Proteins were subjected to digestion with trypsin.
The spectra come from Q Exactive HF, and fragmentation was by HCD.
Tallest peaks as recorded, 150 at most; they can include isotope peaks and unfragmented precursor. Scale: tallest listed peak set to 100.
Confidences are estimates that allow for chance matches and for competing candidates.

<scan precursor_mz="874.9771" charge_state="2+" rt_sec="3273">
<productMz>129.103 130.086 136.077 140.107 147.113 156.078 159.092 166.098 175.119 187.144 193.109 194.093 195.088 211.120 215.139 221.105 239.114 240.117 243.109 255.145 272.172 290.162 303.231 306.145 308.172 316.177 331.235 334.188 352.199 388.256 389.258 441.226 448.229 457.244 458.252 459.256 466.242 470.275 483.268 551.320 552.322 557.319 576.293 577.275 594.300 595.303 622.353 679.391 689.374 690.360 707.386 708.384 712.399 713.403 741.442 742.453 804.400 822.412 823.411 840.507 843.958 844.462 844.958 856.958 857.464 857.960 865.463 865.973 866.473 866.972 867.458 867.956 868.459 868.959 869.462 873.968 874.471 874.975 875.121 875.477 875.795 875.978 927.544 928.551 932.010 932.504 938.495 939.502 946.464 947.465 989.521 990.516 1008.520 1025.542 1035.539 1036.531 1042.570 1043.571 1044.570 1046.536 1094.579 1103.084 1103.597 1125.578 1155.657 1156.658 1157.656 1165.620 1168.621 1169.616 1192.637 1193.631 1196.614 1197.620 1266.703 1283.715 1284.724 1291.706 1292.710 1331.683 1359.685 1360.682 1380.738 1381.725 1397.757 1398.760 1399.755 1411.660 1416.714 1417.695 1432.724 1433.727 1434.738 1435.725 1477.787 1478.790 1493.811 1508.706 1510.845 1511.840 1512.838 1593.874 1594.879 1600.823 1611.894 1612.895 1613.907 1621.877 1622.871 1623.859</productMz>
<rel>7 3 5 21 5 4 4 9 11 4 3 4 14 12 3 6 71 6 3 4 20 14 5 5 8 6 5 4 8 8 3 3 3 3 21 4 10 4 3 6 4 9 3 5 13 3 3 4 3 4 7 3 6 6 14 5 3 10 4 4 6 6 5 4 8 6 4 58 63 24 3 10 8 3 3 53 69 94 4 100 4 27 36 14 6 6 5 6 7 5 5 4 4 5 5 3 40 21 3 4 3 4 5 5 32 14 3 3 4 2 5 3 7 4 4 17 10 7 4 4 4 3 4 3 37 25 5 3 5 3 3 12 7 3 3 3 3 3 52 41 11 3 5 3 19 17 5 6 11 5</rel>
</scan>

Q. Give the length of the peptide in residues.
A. 14 amino acid residues.

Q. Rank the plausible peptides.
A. HTLNQIDSVK(prop)VWPR
Conf.: fairly high, 90%

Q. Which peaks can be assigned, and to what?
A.
ion	m/z
y1	175.119
y2	272.172
y3	458.252
y4	557.319
y5	741.442
y6	840.507
y7	927.544
y8	1042.570
y9	1155.657
y10	1283.715
y11	1397.757
y12	1510.845
y13	1611.894
b2	239.114
b3	352.199
b4	466.242
b5	594.300
b6	707.386
b7	822.412
b9	1008.520
b10	1192.637
b11	1291.706
b12	1477.787
y2-17	255.145
y3-17	441.226
y8-17	1025.542
y11-17	1380.738
y12-17	1493.811
y13-18	1593.874
b2-18	221.105
b3-18	334.188
b4-18	448.229
b5-18	576.293
b5-17	577.275
b6-18	689.374
b6-17	690.360
b7-18	804.400
a2	211.120
a6	679.391
precursor-18(2+)	865.973
precursor(2+)	874.975
TL-28 internal	187.144
TL internal	215.139
NQ internal	243.109
TLNQ internal	457.244
K(prop)VW internal	470.275
W immonium	159.092
b2 13C	240.117
y3 13C	459.256
b5 13C	595.303
b6 13C	708.384
b7 13C	823.411
precursor-18(2+) 13C	866.473
precursor-18(2+) 13C2	866.972
precursor(2+) 13C	875.477
precursor(2+) 13C2	875.978
y7 13C	928.551
y8 13C	1043.571
y8 13C2	1044.570
y9 13C	1156.658
y9 13C2	1157.656
b10 13C	1193.631
y10 13C	1284.724
b11 13C	1292.710
y11 13C	1398.760
y11 13C2	1399.755
b12 13C	1478.790
y12 13C	1511.840
y12 13C2	1512.838
y13-18 13C	1594.879
y13 13C	1612.895
y13 13C2	1613.907

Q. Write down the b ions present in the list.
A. b2, b3, b4, b5, b6, b7, b9, b10, b11 and b12.

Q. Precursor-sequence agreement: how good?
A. By calculation the m/z is 874.9758, which means an error of +1.5 ppm.